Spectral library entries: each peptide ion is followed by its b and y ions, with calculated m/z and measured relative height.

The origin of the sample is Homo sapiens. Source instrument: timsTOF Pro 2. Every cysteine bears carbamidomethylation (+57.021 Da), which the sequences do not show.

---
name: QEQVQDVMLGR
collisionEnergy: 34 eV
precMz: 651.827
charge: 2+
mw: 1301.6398
peaks:
  - [345.224, 514, "y3"]
  - [386.167, 999, "b3"]
  - [476.265, 682, "y4"]
  - [575.333, 211, "y5"]
  - [690.360, 141, "y6"]
  - [728.321, 500, "b6"]
  - [818.419, 605, "y7"]
  - [1045.546, 162, "y9"]

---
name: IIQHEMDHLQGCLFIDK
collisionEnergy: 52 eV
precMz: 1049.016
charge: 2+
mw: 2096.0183
peaks:
  - [375.224, 990, "y3"]
  - [492.293, 698, "b4"]
  - [522.292, 715, "y4"]
  - [621.336, 680, "b5"]
  - [635.376, 603, "y5"]
  - [752.376, 861, "b6"]
  - [795.407, 233, "y6"]
  - [852.428, 689, "y7"]
  - [867.403, 999, "b7"]
  - [980.487, 740, "y8"]
  - [1004.462, 784, "b8"]
  - [1117.546, 181, "b9"]
  - [1230.630, 758, "y10"]
  - [1245.604, 551, "b10"]

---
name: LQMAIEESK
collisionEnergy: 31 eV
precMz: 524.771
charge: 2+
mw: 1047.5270
peaks:
  - [234.145, 557, "y2"]
  - [242.150, 864, "b2"]
  - [363.187, 570, "y3"]
  - [373.190, 416, "b3"]
  - [444.228, 775, "b4"]
  - [492.230, 999, "y4"]
  - [605.314, 839, "y5"]
  - [676.351, 826, "y6"]
  - [686.354, 973, "b6"]
  - [807.392, 679, "y7"]
  - [935.450, 730, "y8"]

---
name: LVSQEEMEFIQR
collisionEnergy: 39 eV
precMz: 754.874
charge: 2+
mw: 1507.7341
peaks:
  - [300.192, 431, "b3"]
  - [303.178, 497, "y2"]
  - [416.262, 491, "y3"]
  - [428.250, 497, "b4"]
  - [557.293, 514, "b5"]
  - [563.330, 438, "y4"]
  - [692.373, 721, "y5"]
  - [817.376, 284, "b7"]
  - [823.413, 520, "y6"]
  - [952.456, 999, "y7"]
  - [1081.498, 53, "y8"]
  - [1209.557, 698, "y9"]
  - [1296.589, 372, "y10"]